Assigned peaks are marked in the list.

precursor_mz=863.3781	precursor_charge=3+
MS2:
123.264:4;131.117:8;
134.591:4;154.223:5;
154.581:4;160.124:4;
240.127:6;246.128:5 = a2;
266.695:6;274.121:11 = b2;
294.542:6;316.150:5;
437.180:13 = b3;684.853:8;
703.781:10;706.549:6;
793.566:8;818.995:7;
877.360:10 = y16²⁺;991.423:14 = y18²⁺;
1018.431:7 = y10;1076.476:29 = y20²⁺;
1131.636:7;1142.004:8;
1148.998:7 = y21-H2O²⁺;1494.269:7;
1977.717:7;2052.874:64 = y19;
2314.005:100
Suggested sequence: LC[+57.0215]YVALDFEQEMATAASSSSLEK with a calcium ion in place of two protons (+37.947 Da); the site is not settled, toss-up
Neutral mass: 2587.112 Da

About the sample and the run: Sample species: Homo sapiens. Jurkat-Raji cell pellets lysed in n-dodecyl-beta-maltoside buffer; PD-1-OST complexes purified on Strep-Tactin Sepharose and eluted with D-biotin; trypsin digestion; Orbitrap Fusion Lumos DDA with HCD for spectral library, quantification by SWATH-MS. Experimental condition: strain: Jurkat T cells with Raji B cells; material: cell lysate; extract: Strep-Tactin affinity purification of PD-1 complexes. The peptides result from digestion with trypsin. What were the spectra measured on? Orbitrap Fusion Lumos. The software merged each recognised isotope cluster into one peak at charge 1.